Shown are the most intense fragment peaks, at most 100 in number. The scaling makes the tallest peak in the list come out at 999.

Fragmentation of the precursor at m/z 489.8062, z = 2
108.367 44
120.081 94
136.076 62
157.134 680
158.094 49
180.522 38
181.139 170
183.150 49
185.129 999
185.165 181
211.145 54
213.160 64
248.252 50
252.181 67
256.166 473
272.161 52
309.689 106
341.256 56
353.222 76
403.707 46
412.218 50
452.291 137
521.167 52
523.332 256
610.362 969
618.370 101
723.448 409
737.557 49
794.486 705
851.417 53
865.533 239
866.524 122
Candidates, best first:
#1 LAALSASLAR[Label:13C(6)] | 99%
Mods: a heavy SILAC label on R10
Molecular formula: C36[13C]6H77N13O13
Calculated monoisotopic mass: 977.5965 Da
Precursor mass error: +1.4 ppm
Share of listed intensity explained: 80%
Cleavages seen: 8 of 9
From protein: Pescadillo homolog (PES1, O00541)
Residues: 276-285
Organism: Homo sapiens
Observed mass: 977.598 Da
Residues the ladder does not order: S7-L8
Peak annotations: 157.134 -> a2 | 181.139 -> y1 | 185.129 -> b2 | 252.181 -> y2 | 256.166 -> b3 | 272.161 -> internal-ALS | 353.222 -> y7-H2O²⁺ | 452.291 -> y4 | 523.332 -> y5 | 610.362 -> y6 | 723.448 -> y7 | 794.486 -> y8 | 865.533 -> y9

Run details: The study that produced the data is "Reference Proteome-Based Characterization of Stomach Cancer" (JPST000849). The biological source of the sample is Homo sapiens. Sample conditions: strain: MKN-74; material: cells; health: stomach cancer; fraction: fraction 7. The protease here was trypsin. MS2 spectra: HCD, acquired on Q Exactive.